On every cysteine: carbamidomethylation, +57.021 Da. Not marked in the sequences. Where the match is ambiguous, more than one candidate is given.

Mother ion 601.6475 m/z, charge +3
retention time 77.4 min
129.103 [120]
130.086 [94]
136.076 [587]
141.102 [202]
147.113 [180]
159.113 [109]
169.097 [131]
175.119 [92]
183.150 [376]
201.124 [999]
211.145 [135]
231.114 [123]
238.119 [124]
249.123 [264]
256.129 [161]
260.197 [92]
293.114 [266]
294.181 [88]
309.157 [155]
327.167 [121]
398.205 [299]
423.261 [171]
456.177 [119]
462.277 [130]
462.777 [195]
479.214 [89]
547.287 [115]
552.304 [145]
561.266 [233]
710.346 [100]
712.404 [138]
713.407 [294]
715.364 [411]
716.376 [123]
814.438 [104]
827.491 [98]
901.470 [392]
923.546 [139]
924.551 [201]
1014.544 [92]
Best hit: DIPASAAYLSVYEYLK - confident
PTMs: none
Formula: C85H127N17O26
Error: +3.8 ppm
Cleavages seen: 8 of 15
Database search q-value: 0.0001
Order taken from the database: D1-Y8
Peak labels:
129.103  y1-H2O
130.086  y1-NH3
136.076  imm Y
141.102  internal PA-CO
147.113  y1
169.097  internal PA
183.150  internal IP-CO
201.124  a2
211.145  internal IP
238.119  internal PAS-H2O
256.129  internal PAS
260.197  y2
293.114  internal YE
327.167  internal PASA
398.205  internal PASAA
423.261  y3
456.177  internal YEY
479.214  internal SVYE
552.304  y4
561.266  internal PASAAY
715.364  y5
814.438  y6
901.470  y7
1014.544  y8

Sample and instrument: The proteins underwent trypsin digestion. Frag. method: HCD.